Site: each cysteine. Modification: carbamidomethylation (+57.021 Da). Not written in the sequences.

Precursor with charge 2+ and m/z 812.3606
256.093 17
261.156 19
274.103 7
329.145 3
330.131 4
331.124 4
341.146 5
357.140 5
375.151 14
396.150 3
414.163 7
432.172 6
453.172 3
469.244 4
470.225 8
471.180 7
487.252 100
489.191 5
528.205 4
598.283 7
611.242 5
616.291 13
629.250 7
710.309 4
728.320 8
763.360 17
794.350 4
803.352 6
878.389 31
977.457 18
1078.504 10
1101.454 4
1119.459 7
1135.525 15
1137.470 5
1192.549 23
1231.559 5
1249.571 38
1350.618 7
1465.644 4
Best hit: GTDTGGGTVDFEPENK (confidence 99%)
Formula: C67H102N18O29
Monoisotopic mass: 1622.7060 Da
Precursor error: +0.4 ppm
Bond coverage: 12 of 15
Observed mass: 1622.707 Da
Order not shown by the fragments: G1-T2, P13-E14, N15-K16
Identified fragments: 487.25: y4, 1249.57: y12, 878.39: y7, 1192.55: y11, 261.16: y2, 977.46: y8, 763.36: y6, 256.09: b3-H2O, 1135.53: y10, 375.15: b4, 616.29: y5, 1078.50: y9, 728.32: b9-H2O, 470.23: y4-NH3, 629.25: b8-H2O, 1119.46: b12-H2O, 1350.62: y13, 274.10: b3, 414.16: b5-H2O, 471.18: b6-H2O, 598.28: y5-H2O, 432.17: b5, 803.35: p-H2O²⁺, 489.19: b6, 1137.47: b12, 357.14: b4-H2O, 341.15: internal PEN, 1231.56: y12-H2O, 469.24: y4-H2O, 331.12: internal DTGG, 528.21: b7-H2O, 1465.64: y14

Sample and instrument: Sample species: Myxococcus xanthus. Sample conditions: material: cells; treatment: biotin 100 µM and cephalexin 35 µg/ml; time: 4 h; medium: 1% CTT liquid medium; extract: streptavidin enrichment of biotinylated proteins, on-bead tryptic digest. Proteolytic enzyme: trypsin. MS instrument: Orbitrap Exploris 480 | fragmentation: HCD.